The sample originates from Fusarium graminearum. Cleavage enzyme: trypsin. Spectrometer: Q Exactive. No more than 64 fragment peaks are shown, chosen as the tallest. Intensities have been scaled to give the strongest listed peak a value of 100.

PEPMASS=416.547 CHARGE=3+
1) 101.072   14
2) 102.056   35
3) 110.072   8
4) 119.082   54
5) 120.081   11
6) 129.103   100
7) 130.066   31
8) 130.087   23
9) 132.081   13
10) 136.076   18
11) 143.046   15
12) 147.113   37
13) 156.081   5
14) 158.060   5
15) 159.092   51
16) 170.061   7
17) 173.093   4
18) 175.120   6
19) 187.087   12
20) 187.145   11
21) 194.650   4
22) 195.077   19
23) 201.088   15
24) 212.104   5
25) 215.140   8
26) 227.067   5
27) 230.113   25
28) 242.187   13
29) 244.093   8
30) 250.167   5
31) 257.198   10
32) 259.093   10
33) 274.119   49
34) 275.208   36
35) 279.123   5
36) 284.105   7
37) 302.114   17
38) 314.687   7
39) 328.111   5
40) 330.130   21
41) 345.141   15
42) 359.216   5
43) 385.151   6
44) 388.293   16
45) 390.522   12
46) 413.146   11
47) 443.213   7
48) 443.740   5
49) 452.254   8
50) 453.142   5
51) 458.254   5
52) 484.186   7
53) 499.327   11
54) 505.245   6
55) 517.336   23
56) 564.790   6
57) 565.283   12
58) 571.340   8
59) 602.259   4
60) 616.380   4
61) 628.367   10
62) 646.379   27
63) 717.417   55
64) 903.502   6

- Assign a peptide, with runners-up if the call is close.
    TQDWAEEIKK (confidence 99%)

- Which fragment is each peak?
  147.113 y(1), 275.208 y(2), 388.293 y(3), 194.650 y(3)^2, 517.336 y(4), 646.379 y(5), 717.417 y(6), 359.216 y(6)^2, 903.502 y(7), 452.254 y(7)^2, 230.113 b(2), 345.141 b(3), 602.259 b(5), 129.103 y(1)-H2O, 130.087 y(1)-NH3, 257.198 y(2)-H2O, 499.327 y(4)-H2O, 250.167 y(4)-H2O^2, 628.367 y(5)-H2O, 314.687 y(5)-H2O^2, 443.740 y(7)-NH3^2, 564.790 y(9)-H2O^2, 565.283 y(9)-NH3^2, 212.104 b(2)-H2O, 328.111 b(3)-NH3, 330.130 internal-AEE, 443.213 internal-AEEI, 101.072 Q immonium, 102.056 E immonium, 159.092 W immonium